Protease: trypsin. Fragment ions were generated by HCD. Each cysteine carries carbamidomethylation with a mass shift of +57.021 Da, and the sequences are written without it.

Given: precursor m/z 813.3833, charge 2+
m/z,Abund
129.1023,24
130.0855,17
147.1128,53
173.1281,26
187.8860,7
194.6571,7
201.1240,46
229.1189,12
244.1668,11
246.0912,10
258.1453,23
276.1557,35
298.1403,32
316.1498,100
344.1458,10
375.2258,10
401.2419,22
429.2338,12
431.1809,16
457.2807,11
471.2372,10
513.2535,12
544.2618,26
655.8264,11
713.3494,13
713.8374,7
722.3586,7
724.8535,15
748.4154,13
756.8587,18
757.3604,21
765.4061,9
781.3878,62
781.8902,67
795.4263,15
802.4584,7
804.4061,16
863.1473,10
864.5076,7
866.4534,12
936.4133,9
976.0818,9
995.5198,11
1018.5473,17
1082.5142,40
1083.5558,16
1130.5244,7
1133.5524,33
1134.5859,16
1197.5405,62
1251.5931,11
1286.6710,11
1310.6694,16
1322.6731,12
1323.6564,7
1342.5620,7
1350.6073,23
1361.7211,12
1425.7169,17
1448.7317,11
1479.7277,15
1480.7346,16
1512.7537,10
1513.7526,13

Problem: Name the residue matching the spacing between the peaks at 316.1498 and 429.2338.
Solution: The separation is 113.0840, consistent with leucine or isoleucine (L/I) at residue mass 113.0841.

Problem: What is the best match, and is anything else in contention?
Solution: LSDLDSETRSM(+15.99)VEK
ID confidence: 0.99
Alternatives: n/a

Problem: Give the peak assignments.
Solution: {"y1": 147.1128, "y2": 276.1557, "y3": 375.2258, "y7": 866.4534, "y9": 1082.5142, "y10": 1197.5405, "y11^2": 655.8264, "y13^2": 756.8587, "b2": 201.1240, "b3": 316.1498, "b4": 429.2338, "b5": 544.2618, "b12": 1350.6073, "y1-H2O": 129.1023, "y1-NH3": 130.0855, "y2-H2O": 258.1453, "b3-H2O": 298.1403, "a2": 173.1281, "a4": 401.2419, "precursor-CH4SO^2": 781.3878, "int(DL)": 229.1189, "int(DLD)": 344.1458, "int(SDLD)": 431.1809, "y13^2 13C": 757.3604, "precursor-CH4SO^2 13C": 781.8902}

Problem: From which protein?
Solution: Nuclear migration protein nudC (NUDC, Q9Y266), residues 276 to 289.